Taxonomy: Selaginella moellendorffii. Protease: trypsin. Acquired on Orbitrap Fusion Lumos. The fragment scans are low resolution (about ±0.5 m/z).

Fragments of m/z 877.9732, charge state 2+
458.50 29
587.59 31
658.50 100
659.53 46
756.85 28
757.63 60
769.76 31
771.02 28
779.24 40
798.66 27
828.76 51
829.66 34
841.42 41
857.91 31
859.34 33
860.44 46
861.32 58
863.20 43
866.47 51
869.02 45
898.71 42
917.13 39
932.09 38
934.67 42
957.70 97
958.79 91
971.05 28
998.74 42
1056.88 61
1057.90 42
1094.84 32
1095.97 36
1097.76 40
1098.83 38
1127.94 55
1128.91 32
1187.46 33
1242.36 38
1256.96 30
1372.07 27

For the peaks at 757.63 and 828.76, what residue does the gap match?
Delta = 71.13; match: alanine (A) (residue mass 71.04).

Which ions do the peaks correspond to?
458.50  y4
587.59  y5 +E
658.50  y6 +A
757.63  y7 +V
828.76  y8 +A
957.70  y9 +E
1056.88  y10 +V
1127.94  y11 +A
1256.96  y12 +E
1372.07  y13 +D
779.24  y15++ +GQ
798.66  b8
998.74  b10 +EA
1097.76  b11 +V
869.02  p-H2O++
659.53  y6 isotope
829.66  y8 isotope
1057.90  y10 isotope
1128.91  y11 isotope

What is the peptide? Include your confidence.
VVGQDEAVEAVAEAVLR [90%]